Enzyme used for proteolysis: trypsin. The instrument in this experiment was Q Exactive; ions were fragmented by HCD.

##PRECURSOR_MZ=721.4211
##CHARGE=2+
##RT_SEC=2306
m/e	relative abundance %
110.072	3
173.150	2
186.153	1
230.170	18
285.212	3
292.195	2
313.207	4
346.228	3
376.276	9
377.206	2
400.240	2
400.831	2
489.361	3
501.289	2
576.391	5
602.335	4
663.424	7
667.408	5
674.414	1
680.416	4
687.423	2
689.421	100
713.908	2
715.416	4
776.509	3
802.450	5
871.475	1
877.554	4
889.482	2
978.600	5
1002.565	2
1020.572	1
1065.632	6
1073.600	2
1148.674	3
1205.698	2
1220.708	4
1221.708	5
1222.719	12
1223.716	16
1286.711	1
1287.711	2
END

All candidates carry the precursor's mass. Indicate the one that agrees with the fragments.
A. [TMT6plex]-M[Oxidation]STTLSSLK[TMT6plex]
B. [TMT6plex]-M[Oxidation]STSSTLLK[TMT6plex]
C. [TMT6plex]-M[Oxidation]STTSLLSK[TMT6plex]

Choose A, [TMT6plex]-M[Oxidation]STTLSSLK[TMT6plex]. Matched b and y ion counts: 9 for A, 6 for B and 7 for C.

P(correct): 0.99
Explained peaks: 230.170 is cleaved tag, 376.276 is y1, 377.206 is b1, 400.240 is b2-CH4SO, 489.361 is y2, 501.289 is b3-CH4SO, 576.391 is y3, 602.335 is b4-CH4SO, 663.424 is y4, 689.421 is prec-CH4SO^2+, 715.416 is b5-CH4SO, 776.509 is y5, 802.450 is b6-CH4SO, 877.554 is y6, 889.482 is b7-CH4SO, 978.600 is y7, 1002.565 is b8-CH4SO, 1065.632 is y8